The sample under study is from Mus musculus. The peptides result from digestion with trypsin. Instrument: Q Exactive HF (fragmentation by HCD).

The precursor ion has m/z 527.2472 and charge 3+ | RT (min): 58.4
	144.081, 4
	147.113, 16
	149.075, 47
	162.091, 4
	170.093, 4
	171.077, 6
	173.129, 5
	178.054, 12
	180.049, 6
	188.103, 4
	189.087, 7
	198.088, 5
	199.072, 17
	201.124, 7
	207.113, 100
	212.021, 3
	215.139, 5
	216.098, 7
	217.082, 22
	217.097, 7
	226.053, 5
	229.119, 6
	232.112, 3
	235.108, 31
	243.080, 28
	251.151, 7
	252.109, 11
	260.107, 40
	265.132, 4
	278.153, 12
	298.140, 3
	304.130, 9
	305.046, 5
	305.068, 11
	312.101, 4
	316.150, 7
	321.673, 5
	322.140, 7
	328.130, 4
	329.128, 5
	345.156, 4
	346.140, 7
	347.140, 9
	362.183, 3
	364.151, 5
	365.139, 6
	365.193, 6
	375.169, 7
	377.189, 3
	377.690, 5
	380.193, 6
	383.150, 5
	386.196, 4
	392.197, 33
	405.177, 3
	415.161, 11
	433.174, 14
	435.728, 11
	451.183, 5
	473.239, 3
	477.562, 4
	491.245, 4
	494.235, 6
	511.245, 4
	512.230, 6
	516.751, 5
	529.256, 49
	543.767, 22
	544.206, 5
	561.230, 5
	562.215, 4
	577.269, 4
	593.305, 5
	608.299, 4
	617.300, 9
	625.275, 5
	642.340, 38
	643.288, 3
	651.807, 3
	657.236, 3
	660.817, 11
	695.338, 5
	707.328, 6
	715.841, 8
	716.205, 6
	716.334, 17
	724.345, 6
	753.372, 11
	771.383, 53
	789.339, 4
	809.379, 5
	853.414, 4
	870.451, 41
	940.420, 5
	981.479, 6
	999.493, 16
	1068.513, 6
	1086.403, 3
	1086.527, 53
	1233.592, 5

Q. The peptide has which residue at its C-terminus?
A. The residue is lysine (K).

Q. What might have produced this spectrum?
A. MQSFSEVELHNMK (very high, 99%)

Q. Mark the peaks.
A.
- int. SF-CO, 207.113
- y9, 1086.527
- y6, 771.383
- y4, 529.256
- y7, 870.451
- b2, 260.107
- y5, 642.340
- y3, 392.197
- int. SF, 235.108
- b2-NH3, 243.080
- int. SE, 217.082
- y9++, 543.767
- y12-NH3++, 716.334
- int. SE-H2O, 199.072
- y1, 147.113
- y8, 999.493
- y2, 278.153
- y11++, 660.817
- y7++, 435.728
- y6-H2O, 753.372
- int. HN, 252.109
- b3, 347.140
- int. SFS-H2O, 304.130
- y10++, 617.300
- y12-H2O++, 715.841
- int. SF-H2O, 217.097
- int. LH, 251.151
- int. SE-CO, 189.087
- int. SFS, 322.140
- int. EV-CO, 201.124
- y3-NH3, 375.169
- int. QS, 216.098
- int. SEV, 316.150
- int. FSE-H2O, 346.140
- int. ELH, 380.193
- int. LHN, 365.193
- y9-H2O, 1068.513
- y8-H2O, 981.479
- int. ELHN, 494.235
- y4-NH3, 512.230
- int. EV, 229.119
- int. QS-H2O, 198.088
- y5++, 321.673
- int. FSE, 364.151
- int. HNM, 383.150
- b3-H2O, 329.128
- y10, 1233.592
- int. SFSE, 451.183
- y4++, 265.132
- y8-H2O++, 491.245
- int. QS-CO, 188.103
- y10-H2O++, 608.299
- y6++, 386.196
- y4-H2O, 511.245
- a2, 232.112
- int. SEV-H2O, 298.140
- y11-H2O++, 651.807
- y6-H2O++, 377.189
- int. ELH-H2O, 362.183

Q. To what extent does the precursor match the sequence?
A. We calculate m/z 527.2463, so the error is +1.7 ppm.

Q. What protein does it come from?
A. Dystroglycan 1 (Dag1, Q62165), residues 212 to 224.